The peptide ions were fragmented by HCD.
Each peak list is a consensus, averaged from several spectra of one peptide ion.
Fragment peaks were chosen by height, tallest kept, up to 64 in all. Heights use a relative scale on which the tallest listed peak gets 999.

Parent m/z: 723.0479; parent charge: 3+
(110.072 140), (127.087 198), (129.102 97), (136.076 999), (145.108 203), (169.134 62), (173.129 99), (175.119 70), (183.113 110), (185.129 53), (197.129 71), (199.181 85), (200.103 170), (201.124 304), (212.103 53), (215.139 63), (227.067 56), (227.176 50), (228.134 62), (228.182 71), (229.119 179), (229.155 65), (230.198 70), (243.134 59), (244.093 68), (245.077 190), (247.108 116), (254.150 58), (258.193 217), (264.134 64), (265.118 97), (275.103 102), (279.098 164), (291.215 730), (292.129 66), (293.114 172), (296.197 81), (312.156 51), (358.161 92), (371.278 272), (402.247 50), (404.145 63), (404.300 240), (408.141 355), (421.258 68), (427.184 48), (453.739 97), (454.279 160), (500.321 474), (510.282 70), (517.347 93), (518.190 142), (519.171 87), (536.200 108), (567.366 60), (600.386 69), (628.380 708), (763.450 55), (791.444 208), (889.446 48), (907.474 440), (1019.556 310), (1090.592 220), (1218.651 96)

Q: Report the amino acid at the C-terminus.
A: Proline, written P.

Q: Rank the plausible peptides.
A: (+144.10)-LIEQYDLAQYEDIISIP
Posterior probability: 99%
Runners-up: none

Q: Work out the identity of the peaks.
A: 136.076 is Imm-Y, 145.108 is cleaved tag, 229.155 is y2, 230.198 is a1, 258.193 is b1, 358.161 is int(EDI), 371.278 is b2, 408.141 is int(YED), 500.321 is b3, 536.200 is int(EQYD), 600.386 is a4, 628.380 is b4, 763.450 is a5, 791.444 is b5, 889.446 is b6-NH3, 1019.556 is b7, 1090.592 is b8, 1218.651 is b9

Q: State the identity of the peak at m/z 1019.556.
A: m/z 1019.556 is b7: the first 7 residues (LIEQYDL), charge 1+.

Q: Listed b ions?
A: b1, b2, b3, b4, b5, b7, b8 and b9.

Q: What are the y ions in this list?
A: y2.